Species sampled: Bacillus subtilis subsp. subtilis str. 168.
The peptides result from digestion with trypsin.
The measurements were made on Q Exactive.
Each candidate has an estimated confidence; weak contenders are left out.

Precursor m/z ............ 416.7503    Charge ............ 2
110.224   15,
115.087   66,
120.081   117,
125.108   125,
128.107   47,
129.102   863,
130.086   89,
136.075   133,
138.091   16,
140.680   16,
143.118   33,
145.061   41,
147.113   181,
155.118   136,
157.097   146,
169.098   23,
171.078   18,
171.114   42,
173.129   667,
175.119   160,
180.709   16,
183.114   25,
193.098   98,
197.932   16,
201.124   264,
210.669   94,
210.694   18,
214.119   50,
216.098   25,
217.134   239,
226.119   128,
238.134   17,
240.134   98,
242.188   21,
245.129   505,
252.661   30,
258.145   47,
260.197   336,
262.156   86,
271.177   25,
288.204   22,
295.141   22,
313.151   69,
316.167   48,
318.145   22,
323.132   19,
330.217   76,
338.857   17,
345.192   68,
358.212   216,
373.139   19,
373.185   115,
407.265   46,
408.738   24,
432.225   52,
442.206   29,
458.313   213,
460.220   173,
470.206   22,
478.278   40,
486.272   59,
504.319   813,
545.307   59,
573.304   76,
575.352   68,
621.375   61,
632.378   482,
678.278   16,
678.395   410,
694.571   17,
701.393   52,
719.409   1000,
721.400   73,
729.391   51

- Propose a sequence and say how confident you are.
  LSGAPFIK (confident)

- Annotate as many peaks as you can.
  719.41 (y7+) | 129.10 (y1-H2O+) | 504.32 (y4+) | 173.13 (a2+) | 245.13 (internal PF) | 632.38 (y6+) | 260.20 (y2+) | 201.12 (b2+) | 217.13 (internal PF-CO) | 358.21 (internal PFI) | 147.11 (y1+) | 226.12 (internal GAP) | 120.08 (F immonium) | 373.19 (internal GAPF) | 240.13 (b3-H2O+) | 130.09 (y1-NH3+) | 573.30 (b6+) | 313.15 (internal SGAP) | 575.35 (y5+) | 545.31 (a6+) | 701.39 (y7-H2O+) | 316.17 (internal APF) | 258.15 (b3+) | 407.27 (y3+) | 145.06 (internal SG) | 252.66 (y4++) | 183.11 (b2-H2O+) | 216.10 (internal SGA) | 169.10 (internal AP) | 242.19 (y2-H2O+)

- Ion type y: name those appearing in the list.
  y1, y2, y3, y4, y5, y6 and y7.

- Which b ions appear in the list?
  b2, b3 and b6.

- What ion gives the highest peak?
  The m/z 719.409 peak is y7+, meaning the last 7 residues (SGAPFIK), charge 1+.

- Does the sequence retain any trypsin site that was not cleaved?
  Zero.